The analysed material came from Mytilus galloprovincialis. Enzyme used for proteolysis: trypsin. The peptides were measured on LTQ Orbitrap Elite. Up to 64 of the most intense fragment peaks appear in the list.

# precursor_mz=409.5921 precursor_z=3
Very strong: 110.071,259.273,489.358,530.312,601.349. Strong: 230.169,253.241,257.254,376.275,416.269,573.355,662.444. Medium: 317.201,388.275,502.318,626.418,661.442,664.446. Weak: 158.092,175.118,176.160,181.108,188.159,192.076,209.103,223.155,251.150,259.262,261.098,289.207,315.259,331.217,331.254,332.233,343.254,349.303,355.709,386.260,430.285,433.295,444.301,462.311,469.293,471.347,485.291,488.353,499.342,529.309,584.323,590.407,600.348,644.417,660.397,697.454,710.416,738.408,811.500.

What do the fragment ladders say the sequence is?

Precursor m/z 409.5921 at 3+ works out to 1225.754 Da neutral mass.

The y-ion series, read from the C-terminus, with a start of 19.018 (water plus a proton):
y1 376.275: +357.257 = K(+229.16)
y2 489.358: +113.083 = L/I
y3 626.418: +137.060 = H
y4 697.454: +71.036 = A
y5 811.500: +114.046 = N
From the final y ion to the whole peptide (MH+): 415.26 = perhaps W, or S + V, after taking off the terminal +229.16 (order unknown)

b series, read from the N-terminus, beginning at a proton (1.007):
b1 317.201: +316.194 = S with the terminal +229.16
b2 416.269: +99.068 = V
b3 530.312: +114.043 = N
b4 601.349: +71.037 = A
b5 738.408: +137.059 = H
From the final b ion to the full peptide (MH+, water subtracted): 470.34 = perhaps K(+229.16) + L/I (order unknown)

The match is [+229.1629]-SVNAHLK[+229.1629] (calculated mass 1225.755 Da). Caveat: nothing in these steps tells L from I.

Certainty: 99%
What each peak is:
- 110.071: imm. H
- 530.312: b3
- 489.358: y2
- 601.349: b4
- 376.275: y1
- 573.355: a4
- 416.269: b2
- 230.169: tag ion
- 317.201: b1
- 502.318: a3
- 626.418: y3
- 388.275: a2
- 738.408: b5
- 223.155: int(HL-CO)
- 710.416: a5
- 209.103: int(AH)
- 289.207: a1
- 181.108: int(AH-CO)
- 251.150: int(HL)
- 697.454: y4
- 811.500: y5
- 471.347: y2-H2O
- 584.323: b4-NH3